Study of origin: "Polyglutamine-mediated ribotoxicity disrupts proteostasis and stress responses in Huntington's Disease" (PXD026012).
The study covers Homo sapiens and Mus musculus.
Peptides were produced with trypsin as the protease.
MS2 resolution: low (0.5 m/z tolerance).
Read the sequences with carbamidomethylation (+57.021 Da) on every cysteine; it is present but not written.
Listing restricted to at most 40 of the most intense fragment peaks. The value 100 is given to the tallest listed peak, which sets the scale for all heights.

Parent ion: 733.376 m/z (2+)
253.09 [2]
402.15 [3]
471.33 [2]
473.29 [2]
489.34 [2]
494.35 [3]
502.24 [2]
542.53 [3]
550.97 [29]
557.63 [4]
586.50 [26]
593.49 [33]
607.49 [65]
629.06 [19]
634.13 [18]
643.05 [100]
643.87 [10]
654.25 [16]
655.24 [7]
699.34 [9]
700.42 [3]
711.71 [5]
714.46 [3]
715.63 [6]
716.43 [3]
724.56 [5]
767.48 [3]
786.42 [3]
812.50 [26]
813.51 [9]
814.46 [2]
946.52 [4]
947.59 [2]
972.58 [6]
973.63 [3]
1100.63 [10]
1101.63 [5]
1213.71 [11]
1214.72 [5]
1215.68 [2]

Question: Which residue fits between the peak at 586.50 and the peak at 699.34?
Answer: The residue mass of leucine or isoleucine (L/I) is 113.08, which matches the gap of 112.84.

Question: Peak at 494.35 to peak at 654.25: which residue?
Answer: The distance between the peaks is 159.90, which fits the residue mass of cysteine (C) with carbamidomethylation, 160.03.

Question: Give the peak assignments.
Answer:
253.09: y2 +AY
494.35: y4 +QI
654.25: y5 +C
767.48: y6 +I
471.33: b4
586.50: b5 +D
699.34: b6 +I
812.50: b7 +I
972.58: b8 +C
1100.63: b9 +Q
550.97: b9^2
1213.71: b10 +I
607.49: b10^2
643.05: b11^2 +A
724.56: prec-H2O^2
655.24: y5 iso1
700.42: b6 iso1
813.51: b7 iso1
973.63: b8 iso1
1101.63: b9 iso1
1214.72: b10 iso1

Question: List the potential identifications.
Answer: VTNRDIICQIAY
Conf.: confident, 99%
Close rivals: n/a